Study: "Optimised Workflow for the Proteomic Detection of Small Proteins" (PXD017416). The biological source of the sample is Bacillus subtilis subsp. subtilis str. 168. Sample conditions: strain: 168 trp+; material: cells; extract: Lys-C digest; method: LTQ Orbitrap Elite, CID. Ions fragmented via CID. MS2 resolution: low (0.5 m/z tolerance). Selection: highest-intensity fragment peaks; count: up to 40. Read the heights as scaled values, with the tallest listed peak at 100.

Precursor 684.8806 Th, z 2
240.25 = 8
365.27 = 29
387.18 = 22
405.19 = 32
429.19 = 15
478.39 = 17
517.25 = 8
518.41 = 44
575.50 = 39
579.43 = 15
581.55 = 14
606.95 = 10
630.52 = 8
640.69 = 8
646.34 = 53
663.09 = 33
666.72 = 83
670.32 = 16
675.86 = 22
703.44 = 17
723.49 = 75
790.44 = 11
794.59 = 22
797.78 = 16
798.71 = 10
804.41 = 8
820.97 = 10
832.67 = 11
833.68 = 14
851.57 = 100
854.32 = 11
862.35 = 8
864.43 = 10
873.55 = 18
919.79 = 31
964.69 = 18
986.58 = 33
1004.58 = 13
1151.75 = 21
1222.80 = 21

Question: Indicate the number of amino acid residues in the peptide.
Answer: It has 13 residues.

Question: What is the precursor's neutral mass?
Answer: 1367.747 Da = 2 × (m/z − 1.00728).

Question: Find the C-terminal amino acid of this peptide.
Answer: Lysine (K).

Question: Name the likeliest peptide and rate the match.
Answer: [Carbamyl]-ITFIGAGSTIFAK
Chance of being right: 90%

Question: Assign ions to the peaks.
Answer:
  240.25 b2-H2O
  365.27 y3
  387.18 b3-H2O
  405.19 b3
  478.39 y4
  518.41 b4
  575.50 b5
  579.43 y5
  606.95 y12^2+
  646.34 b6
  666.72 y6
  675.86 prec-H2O^2+
  703.44 b7
  723.49 y7
  790.44 b8
  794.59 y8
  851.57 y9
  873.55 b9-H2O
  964.69 y10
  986.58 b10-H2O
  1004.58 b10
  1151.75 b11
  1222.80 b12

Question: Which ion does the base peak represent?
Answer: The peak at m/z 851.57 belongs to y9, i.e. the last 9 residues (GAGSTIFAK), charge 1+.

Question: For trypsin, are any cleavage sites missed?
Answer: Zero.

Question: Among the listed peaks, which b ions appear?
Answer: b3, b4, b5, b6, b7, b8, b10, b11 and b12.